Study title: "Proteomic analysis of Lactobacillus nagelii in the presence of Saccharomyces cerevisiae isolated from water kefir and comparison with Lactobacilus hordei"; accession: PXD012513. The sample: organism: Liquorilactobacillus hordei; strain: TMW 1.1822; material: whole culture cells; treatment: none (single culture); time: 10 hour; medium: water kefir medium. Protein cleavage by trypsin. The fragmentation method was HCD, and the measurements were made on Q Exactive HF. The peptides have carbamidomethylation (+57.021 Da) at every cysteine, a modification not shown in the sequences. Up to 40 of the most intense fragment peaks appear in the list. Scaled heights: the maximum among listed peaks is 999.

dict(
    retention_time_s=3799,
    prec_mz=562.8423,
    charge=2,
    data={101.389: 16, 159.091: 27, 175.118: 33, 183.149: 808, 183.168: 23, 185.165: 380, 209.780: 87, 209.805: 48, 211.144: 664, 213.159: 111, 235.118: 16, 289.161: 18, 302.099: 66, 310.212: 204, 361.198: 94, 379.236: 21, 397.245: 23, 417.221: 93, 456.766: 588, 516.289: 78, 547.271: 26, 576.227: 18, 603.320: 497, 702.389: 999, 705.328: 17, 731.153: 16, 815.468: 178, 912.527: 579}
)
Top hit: IVPIVSVQNR
How sure: secure
Molecular formula: C50H89N15O14 | Precursor error: -1.2 ppm | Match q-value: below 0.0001 | Protein match: Aldo/keto reductase (BSQ49_00595, A0A3Q8C8E5) | Protein positions: 170-179 | Taxon: Liquorilactobacillus hordei | Order not fixed by the main ion series: I1-V2
Fragment annotation:
y1: 175.118
internal PI-CO: 183.149
a2: 185.165
internal PI: 211.144
b2: 213.159
y2: 289.161
b3: 310.212
internal PIVS: 397.245
y3: 417.221
y8²⁺: 456.766
y4: 516.289
y5: 603.320
y6: 702.389
y7: 815.468
y8: 912.527